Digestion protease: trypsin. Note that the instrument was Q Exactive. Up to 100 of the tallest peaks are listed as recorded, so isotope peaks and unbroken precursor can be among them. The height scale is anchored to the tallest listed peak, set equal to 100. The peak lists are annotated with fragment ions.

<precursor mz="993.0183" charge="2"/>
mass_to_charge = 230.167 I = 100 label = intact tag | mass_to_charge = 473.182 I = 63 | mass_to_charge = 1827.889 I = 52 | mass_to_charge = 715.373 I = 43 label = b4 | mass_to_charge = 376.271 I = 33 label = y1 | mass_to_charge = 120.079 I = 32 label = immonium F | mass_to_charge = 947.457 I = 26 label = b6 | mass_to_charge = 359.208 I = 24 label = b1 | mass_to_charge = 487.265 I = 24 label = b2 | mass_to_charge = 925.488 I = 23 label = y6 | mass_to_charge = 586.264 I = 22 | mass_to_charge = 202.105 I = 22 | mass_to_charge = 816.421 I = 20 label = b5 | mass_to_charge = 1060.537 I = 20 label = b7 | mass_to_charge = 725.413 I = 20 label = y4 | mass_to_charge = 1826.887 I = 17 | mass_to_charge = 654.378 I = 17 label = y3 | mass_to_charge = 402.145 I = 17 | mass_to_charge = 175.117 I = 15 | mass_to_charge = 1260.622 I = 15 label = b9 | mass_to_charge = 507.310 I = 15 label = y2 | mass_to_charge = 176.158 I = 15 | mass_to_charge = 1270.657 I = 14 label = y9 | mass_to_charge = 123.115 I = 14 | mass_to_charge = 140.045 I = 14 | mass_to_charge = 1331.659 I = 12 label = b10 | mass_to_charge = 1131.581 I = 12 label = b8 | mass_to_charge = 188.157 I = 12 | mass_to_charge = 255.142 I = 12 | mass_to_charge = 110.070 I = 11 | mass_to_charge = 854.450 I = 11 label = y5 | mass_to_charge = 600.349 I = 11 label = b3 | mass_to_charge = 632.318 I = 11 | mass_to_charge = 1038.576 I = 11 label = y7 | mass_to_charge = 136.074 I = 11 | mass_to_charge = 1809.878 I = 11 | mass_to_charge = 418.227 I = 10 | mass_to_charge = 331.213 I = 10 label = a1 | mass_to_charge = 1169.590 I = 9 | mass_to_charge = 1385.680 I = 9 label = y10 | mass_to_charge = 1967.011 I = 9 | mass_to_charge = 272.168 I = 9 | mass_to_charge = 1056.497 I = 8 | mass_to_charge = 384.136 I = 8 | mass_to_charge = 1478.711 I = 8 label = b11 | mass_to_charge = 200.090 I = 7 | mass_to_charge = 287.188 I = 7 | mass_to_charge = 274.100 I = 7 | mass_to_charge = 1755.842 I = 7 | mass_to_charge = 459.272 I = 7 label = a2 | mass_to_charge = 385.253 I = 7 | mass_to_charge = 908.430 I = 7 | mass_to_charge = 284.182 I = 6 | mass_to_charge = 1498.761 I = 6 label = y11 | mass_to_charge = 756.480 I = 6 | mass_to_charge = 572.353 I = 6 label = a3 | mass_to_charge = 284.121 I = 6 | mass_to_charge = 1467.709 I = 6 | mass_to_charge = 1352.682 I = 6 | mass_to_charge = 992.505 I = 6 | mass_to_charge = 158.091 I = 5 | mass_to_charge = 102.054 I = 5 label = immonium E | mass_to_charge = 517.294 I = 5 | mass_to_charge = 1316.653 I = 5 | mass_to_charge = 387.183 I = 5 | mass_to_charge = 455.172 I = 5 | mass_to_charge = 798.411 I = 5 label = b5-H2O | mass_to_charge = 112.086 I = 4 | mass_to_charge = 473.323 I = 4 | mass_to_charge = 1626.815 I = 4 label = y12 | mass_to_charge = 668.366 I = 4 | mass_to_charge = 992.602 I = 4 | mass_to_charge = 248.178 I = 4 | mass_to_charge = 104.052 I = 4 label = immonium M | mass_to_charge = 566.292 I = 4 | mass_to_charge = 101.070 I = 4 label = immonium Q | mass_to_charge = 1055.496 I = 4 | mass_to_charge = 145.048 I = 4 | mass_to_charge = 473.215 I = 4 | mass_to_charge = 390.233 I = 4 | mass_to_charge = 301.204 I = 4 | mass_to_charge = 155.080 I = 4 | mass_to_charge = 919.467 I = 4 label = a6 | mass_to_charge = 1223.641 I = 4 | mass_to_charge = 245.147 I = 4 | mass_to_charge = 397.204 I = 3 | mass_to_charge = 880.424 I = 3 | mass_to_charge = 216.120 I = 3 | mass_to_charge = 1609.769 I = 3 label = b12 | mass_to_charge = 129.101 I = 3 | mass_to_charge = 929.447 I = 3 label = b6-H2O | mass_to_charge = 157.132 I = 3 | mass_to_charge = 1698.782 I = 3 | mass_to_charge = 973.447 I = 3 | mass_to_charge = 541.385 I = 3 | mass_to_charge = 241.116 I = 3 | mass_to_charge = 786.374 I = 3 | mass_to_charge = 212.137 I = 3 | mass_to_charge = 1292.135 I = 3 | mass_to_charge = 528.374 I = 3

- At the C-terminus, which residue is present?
  Lysine, i.e. K.

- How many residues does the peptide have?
  The peptide has 13 residues.

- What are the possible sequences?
  [TMT6plex]-EQLDTMIAEAFMK[TMT6plex]
Chance of being right: 99%

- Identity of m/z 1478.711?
  The peak at m/z 1478.711 belongs to b11, i.e. the first 11 residues (EQLDTMIAEAF), charge 1+.

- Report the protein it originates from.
  Cullin family profile domain-containing protein (NEMVEDRAFT_v1g171734, A7SKY8), residues 188 to 200.

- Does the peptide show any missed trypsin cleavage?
  Missed cleavages: none.

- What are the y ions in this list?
  y1, y2, y3, y4, y5, y6, y7, y9, y10, y11 and y12.